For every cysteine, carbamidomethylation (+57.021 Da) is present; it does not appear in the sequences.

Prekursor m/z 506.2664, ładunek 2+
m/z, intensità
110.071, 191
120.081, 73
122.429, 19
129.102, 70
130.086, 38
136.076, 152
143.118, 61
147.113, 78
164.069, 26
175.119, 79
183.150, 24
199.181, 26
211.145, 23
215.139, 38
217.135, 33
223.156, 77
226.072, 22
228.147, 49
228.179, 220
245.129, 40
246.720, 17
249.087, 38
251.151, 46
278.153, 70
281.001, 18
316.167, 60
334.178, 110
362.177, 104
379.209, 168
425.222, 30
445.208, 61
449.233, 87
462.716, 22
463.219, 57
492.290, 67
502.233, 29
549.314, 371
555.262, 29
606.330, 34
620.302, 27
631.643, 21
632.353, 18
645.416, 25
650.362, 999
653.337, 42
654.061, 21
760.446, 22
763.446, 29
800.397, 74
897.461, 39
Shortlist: {"(+27.99)-YGITGIGFR": "90%"}
Modifications: formylation on the N-terminus
Theoretical neutral mass: 1010.5185 Da
Precursor error: -0.3 ppm
Explained intensity: 57%
Bond coverage: 6 of 8
Protein match: Jacalin-type lectin domain-containing protein (A0A3Q2GSZ5)
Residues: 278-286
Order not shown by the fragments: Y1-G2, G7-F8
Peaks accounted for: imm F (120.081), imm Y (136.076), a1 (164.069), y1 (175.119), internal-IT (215.139), b2 (249.087), a3 (334.178), y3 (379.209), b4-H2O (445.208), b4 (463.219), y4 (492.290), b5-H2O (502.233), y5 (549.314), y6-H2O (632.353), y6 (650.362), y7 (763.446)

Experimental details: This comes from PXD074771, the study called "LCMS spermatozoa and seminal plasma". Sample species: Equus caballus. Ejaculates separated into seminal plasma and sperm pellet; proteins digested and analysed by Vanquish nanoLC with Orbitrap Exploris 240 in DDA mode; Sequest HT search against horse UniProt proteome, 1% FDR. Conditions of this sample: material: spermatozoa (semen pellet). Proteins were subjected to digestion with trypsin. Which fragmentation method? HCD.